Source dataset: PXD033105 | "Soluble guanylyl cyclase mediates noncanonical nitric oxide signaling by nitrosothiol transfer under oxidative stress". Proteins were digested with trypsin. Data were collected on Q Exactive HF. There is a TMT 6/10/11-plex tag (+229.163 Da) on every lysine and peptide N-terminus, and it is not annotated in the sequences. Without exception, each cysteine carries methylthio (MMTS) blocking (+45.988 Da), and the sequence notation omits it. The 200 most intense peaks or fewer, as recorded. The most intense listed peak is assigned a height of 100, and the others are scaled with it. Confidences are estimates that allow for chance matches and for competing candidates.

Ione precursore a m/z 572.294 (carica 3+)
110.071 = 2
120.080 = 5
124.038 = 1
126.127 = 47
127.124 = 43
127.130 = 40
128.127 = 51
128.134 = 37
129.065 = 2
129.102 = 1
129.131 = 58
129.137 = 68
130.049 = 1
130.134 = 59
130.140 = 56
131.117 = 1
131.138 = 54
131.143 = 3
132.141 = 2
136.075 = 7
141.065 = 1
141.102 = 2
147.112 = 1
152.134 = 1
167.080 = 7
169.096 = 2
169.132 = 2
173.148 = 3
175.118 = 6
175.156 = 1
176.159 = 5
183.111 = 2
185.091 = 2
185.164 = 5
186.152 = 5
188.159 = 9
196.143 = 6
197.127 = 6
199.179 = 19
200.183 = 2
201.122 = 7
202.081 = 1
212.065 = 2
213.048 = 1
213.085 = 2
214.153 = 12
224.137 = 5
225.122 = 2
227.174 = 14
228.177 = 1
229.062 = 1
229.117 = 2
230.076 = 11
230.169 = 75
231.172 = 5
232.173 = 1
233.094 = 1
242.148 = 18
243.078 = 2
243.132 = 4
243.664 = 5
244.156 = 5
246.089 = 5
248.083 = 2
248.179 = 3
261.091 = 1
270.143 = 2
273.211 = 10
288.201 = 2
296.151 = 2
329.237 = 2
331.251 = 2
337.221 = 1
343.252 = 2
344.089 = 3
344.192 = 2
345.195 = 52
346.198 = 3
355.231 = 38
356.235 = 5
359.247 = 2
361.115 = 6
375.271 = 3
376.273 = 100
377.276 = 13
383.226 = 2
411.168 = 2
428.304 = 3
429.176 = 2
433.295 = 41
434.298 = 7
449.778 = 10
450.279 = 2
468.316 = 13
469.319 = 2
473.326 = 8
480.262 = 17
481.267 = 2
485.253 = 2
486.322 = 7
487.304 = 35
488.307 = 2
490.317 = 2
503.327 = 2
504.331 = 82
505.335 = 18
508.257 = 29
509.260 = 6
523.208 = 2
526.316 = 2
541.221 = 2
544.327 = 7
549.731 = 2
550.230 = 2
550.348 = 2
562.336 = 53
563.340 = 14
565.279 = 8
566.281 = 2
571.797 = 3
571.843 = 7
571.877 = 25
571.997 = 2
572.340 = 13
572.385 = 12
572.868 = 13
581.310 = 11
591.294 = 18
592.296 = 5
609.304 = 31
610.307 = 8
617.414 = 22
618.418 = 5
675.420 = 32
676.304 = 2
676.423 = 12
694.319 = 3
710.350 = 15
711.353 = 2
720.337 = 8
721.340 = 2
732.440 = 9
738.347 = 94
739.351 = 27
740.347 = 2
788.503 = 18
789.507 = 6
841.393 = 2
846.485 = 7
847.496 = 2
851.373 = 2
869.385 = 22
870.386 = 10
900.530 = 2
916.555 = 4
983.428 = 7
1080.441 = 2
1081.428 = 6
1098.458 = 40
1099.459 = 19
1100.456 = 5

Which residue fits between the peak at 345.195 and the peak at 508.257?
Gap of 163.062 observed, consistent with residue mass 163.063 for tyrosine (Y).

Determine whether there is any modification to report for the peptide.
Nope.

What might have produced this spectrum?
1. DYTEMNDLQK [99%]

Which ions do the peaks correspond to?
126.13 reporter ion; 127.12 reporter ion; 127.13 reporter ion; 128.13 reporter ion; 128.13 reporter ion; 129.13 reporter ion; 129.14 reporter ion; 130.13 reporter ion; 130.14 reporter ion; 131.14 reporter ion; 131.14 reporter ion; 132.14 reporter ion isotope; 136.08 imm. Y; 201.12 internal-DL-CO; 202.08 internal-ND-CO; 214.15 internal-LQ-CO; 229.12 internal-DL; 230.08 internal-ND; 230.17 cleaved tag; 231.17 cleaved tag isotope; 232.17 cleaved tag 2nd isotope; 242.15 internal-LQ; 244.16 y2-NH3++; 246.09 internal-MN; 345.20 b1; 346.20 b1 isotope; 359.25 y1-NH3; 361.12 internal-MND; 376.27 y1; 377.28 y1 isotope; 480.26 a2; 481.27 a2 isotope; 486.32 y2-H2O; 487.30 y2-NH3; 488.31 y2-NH3 isotope; 504.33 y2; 505.34 y2 isotope; 508.26 b2; 509.26 b2 isotope; 581.31 a3; 591.29 b3-H2O; 592.30 b3-H2O isotope; 609.30 b3; 610.31 b3 isotope; 617.41 y3; 618.42 y3 isotope; 710.35 a4; 711.35 a4 isotope; 720.34 b4-H2O; 721.34 b4-H2O isotope; 732.44 y4; 738.35 b4; 739.35 b4 isotope; 841.39 a5; 846.49 y5; 847.50 y5 isotope; 851.37 b5-H2O; 869.39 b5; 870.39 b5 isotope; 983.43 b6; 1080.44 b7-H2O; 1081.43 b7-NH3; 1098.46 b7; 1099.46 b7 isotope; 1100.46 b7 2nd isotope

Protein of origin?
Glutathione peroxidase 1 (Gpx1, P11352, Mus musculus), residues 53 to 62; number of other genes with the same peptide: 1.

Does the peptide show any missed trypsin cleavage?
Missed sites: 0.

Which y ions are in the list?
y1, y2, y3, y4 and y5.

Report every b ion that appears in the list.
b1, b2, b3, b4, b5, b6 and b7.